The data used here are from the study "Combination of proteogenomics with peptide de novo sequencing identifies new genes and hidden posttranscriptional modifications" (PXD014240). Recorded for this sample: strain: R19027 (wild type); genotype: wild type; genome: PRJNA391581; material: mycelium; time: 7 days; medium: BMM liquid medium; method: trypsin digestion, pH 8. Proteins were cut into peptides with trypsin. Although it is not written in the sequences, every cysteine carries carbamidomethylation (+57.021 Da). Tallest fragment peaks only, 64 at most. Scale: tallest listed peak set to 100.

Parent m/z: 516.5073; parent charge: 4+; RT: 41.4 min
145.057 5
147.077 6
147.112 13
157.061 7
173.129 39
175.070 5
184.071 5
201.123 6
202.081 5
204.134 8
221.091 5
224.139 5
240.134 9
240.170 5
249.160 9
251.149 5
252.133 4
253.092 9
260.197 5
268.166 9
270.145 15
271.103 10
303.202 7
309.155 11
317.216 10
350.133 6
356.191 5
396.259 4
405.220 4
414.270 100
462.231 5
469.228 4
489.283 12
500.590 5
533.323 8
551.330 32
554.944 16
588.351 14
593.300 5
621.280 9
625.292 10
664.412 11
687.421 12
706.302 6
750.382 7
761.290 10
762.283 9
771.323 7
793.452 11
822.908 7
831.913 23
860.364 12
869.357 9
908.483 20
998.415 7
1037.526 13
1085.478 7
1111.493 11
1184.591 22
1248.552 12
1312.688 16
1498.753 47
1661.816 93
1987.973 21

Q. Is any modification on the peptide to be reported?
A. Nope.

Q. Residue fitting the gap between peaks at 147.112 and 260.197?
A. Gap of 113.085 observed, consistent with residue mass 113.084 for leucine or isoleucine (L/I).

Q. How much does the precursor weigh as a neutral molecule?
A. From (m/z − 1.00728) × 4 we get 2062.000 Da.

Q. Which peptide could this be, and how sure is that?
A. GGSSIYGEKFEDEIHPGLK [confident]

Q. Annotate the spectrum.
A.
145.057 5 n/a
147.077 6 internal-SS-CO
147.112 13 y1
157.061 7 internal-SS-H2O
173.129 39 internal-SI-CO
175.070 5 internal-SS
184.071 5 b3-H2O
201.123 6 internal-SI
202.081 5 b3
204.134 8 n/a
221.091 5 internal-YG
224.139 5 n/a
240.134 9 n/a
240.170 5 n/a
249.160 9 n/a
251.149 5 internal-IH
252.133 4 n/a
253.092 9 n/a
260.197 5 y2
268.166 9 internal-PGL
270.145 15 n/a
271.103 10 b4-H2O
303.202 7 n/a
309.155 11 n/a
317.216 10 y3
350.133 6 internal-YGE
356.191 5 n/a
396.259 4 y4-H2O
405.220 4 n/a
414.270 100 y4
462.231 5 internal-GEKF
469.228 4 n/a
489.283 12 n/a
500.590 5 n/a
533.323 8 n/a
551.330 32 y5
554.944 16 n/a
588.351 14 n/a
593.300 5 n/a
621.280 9 n/a
625.292 10 n/a
664.412 11 y6
687.421 12 n/a
706.302 6 n/a
750.382 7 n/a
761.290 10 n/a
762.283 9 n/a
771.323 7 n/a
793.452 11 y7
822.908 7 n/a
831.913 23 n/a
860.364 12 n/a
869.357 9 n/a
908.483 20 y8
998.415 7 n/a
1037.526 13 y9
1085.478 7 n/a
1111.493 11 n/a
1184.591 22 y10
1248.552 12 n/a
1312.688 16 y11
1498.753 47 y13
1661.816 93 y14
1987.973 21 y18-H2O
Probably co-isolated: KDDEESGVVVWVGK, charge 3, m/z 516.26; its peaks: 204.134 y2, 303.202 y3, 489.283 y4, 588.351 y5, 687.421 y6, 761.290 b7, 860.364 b8